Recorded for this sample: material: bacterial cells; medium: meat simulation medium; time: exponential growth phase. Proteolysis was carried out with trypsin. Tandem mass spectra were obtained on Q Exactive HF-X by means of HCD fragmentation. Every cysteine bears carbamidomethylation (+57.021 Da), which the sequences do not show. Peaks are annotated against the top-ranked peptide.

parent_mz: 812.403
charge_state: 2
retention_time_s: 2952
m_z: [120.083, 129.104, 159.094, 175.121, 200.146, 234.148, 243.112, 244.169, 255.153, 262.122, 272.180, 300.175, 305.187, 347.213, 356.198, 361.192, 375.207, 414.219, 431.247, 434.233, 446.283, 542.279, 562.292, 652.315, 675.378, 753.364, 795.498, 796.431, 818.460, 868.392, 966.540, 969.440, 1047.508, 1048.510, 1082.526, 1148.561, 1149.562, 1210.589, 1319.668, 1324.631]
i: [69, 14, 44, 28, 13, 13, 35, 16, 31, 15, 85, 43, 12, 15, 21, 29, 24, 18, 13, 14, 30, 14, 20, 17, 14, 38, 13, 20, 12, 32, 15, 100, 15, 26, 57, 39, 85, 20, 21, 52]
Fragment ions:
175.121	y1 +R
375.207	y3 +AE
652.315	y5 +YN
753.364	y6 +T
868.392	y7 +D
969.440	y8 +T
1082.526	y9 +L
1210.589	y10 +Q
1324.631	y11 +N
300.175	b2 +WL
414.219	b3 +N
542.279	b4 +Q
272.180	a2
243.112	NQ internal
356.198	LNQ internal
159.094	immonium W
Match: WLNQLTDTYNAER [firm, 99%]
Chemical formula: C71H106N20O24; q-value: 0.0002; From protein: ATP-dependent helicase/nuclease subunit A (addA, A0A291KE63); Location: 213-225; Taxon: Brochothrix thermosphacta; Precursor neutral mass: 1622.791 Da
Likely co-fragmented peptide: VGFGITDDAAIQEASK (2+), giving y2 234.148, y3 305.187, b4 361.192, y4 434.233, y5 562.292, y6 675.378, y10 1047.508, y11 1148.561